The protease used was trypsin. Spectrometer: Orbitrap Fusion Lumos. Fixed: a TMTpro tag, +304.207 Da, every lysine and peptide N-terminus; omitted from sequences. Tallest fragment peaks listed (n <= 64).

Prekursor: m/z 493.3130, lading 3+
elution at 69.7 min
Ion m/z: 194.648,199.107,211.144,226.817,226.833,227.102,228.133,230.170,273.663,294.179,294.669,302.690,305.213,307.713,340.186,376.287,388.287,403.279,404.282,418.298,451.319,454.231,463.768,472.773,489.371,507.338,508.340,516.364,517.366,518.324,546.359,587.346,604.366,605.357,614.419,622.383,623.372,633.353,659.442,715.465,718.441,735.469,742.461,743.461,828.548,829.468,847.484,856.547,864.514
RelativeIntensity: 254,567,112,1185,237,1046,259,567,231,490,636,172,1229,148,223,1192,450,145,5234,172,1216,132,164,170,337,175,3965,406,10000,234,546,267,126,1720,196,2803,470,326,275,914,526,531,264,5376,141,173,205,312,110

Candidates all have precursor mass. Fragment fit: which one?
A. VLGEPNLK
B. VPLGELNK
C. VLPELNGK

Answer: C (VLPELNGK). b and y ions matched in the spectrum: 3 for A, 4 for B and 10 for C.

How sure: 95%
Peak annotations: y1 at 451.319; y2 at 508.340; y3 at 622.383; y4 at 735.469; y5 at 864.514; b1 at 404.282; b2 at 517.366; b3 at 614.419; b4 at 743.461; b5 at 856.547; y3-NH3 at 605.357; y4-NH3 at 718.441; y5-NH3 at 847.484; y6-NH3(2+) at 472.773; a1 at 376.287; a2 at 489.371; a4 at 715.465; a5 at 828.548; internal PE-CO at 199.107; internal LP at 211.144; internal PE at 227.102; internal LN at 228.133; internal LPE at 340.186; internal PELN at 454.231; whole tag at 305.213